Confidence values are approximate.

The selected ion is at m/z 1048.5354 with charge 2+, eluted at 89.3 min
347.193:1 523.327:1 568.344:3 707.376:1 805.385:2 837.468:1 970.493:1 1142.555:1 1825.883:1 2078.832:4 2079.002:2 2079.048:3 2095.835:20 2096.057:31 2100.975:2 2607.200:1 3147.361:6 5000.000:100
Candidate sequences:
1. GVIGQIGDTISNAYNFVAEK (strong)
Matched intensity: 21%
Bonds covered: 5 of 19
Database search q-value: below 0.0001
Neutral mass: 2095.056 Da
Order not shown by the fragments: G1-V2, I3-I6, G7-I10, S11-Y14, N15-V17, A18-K20
Assignments: y3+ at 347.193; b6+ at 568.344; y6+ at 707.376; y18++ at 970.493; y10+ at 1142.555; precursor+ at 2096.057

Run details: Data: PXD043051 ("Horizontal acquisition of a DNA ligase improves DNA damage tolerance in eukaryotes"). Source species: Adineta vaga. Experimental condition: material: whole animal soluble protein extract. Peptides were produced with trypsin as the protease. The instrument in this experiment was timsTOF Pro.